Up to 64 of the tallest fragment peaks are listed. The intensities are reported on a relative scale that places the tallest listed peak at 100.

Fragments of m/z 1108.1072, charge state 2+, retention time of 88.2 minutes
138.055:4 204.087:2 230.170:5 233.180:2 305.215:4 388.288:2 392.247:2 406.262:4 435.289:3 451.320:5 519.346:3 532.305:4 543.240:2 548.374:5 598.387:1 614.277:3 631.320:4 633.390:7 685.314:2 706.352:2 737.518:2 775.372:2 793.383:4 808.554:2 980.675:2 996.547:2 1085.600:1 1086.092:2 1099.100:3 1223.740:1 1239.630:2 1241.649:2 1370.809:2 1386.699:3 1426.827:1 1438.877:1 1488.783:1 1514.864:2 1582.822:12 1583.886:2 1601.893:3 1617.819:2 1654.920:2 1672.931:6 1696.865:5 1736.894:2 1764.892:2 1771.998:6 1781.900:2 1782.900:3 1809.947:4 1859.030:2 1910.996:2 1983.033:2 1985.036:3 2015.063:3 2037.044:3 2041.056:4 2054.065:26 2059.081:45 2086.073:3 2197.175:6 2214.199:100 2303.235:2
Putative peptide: [+304.2071]-TLNPVFNEQFTFK[+304.2071] with a sodium ion in place of a proton (+21.982 Da) (unlocalised) (high)
Protein: Synaptotagmin-1 (Syt1, P21707)
Protein positions: 201-213
Protein's organism: Rattus norvegicus
Measured neutral mass: 2214.200 Da
Interpreted peaks:
m/z 1582.822: y10
m/z 633.390: b3
m/z 1696.865: y11
m/z 451.320: y1
m/z 406.262: b1
m/z 305.215: intact tag
m/z 1809.947: y12
m/z 1386.699: y8
m/z 1099.100: precursor-H2O++
m/z 519.346: b2
m/z 1736.894: a12
m/z 1241.649: b8
m/z 1764.892: b12
m/z 1239.630: y7
m/z 1617.819: b11
m/z 598.387: y2

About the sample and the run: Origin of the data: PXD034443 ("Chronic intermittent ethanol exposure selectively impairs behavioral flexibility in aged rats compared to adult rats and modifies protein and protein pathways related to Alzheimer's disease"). The sample is from Rattus norvegicus. The sample: material: hippocampus; time: young adult (8 weeks old at start); tmt mix: ethanol gavage and water gavage rats; fraction: 13. Proteins were proteolysed with trypsin. Analysis was carried out on Q Exactive HF.